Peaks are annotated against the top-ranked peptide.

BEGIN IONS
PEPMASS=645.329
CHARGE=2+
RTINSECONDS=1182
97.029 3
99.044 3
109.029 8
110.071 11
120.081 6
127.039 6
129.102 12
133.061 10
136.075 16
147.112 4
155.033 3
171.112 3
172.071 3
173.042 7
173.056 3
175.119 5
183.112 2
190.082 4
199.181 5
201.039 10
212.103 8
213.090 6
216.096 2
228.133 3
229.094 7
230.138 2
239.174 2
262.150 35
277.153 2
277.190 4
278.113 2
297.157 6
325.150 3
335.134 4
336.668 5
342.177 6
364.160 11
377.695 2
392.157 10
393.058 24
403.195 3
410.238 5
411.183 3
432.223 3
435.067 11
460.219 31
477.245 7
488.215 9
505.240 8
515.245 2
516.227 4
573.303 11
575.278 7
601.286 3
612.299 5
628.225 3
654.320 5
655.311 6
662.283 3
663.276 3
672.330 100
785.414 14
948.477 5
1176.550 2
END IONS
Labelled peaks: 175.12: y1, 262.15: y2, 575.28: y5, 672.33: y6, 336.67: y6²⁺, 785.41: y7, 948.48: y8, 171.11: b2, 228.13: b3, 342.18: b4, 505.24: b5, 460.22: y4-H2O, 654.32: y6-H2O, 325.15: b4-NH3, 488.22: b5-NH3, 477.25: a5, 172.07: internal-GN, 229.09: internal-GGN, 277.15: internal-YI, 278.11: internal-NY, 335.13: internal-GNY, 392.16: internal-GGNY, 136.08: imm Y
Proposed sequence: IGGNYIPPTDSR [secure, 99%]
Modified residues: none; Monoisotopic mass: 1288.6412 Da; Residues whose order the peaks leave open: I1-G2, P8-D10

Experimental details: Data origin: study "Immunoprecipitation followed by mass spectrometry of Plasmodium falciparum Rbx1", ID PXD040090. organism=Plasmodium falciparum 3D7. The sample: genotype: episomal PfRbx1-myc expression; treatment: Myc-Trap immunoprecipitation; extract: anti-Myc immunoprecipitate eluate. Protease for the digest: trypsin. Acquisition: HCD on Q Exactive HF.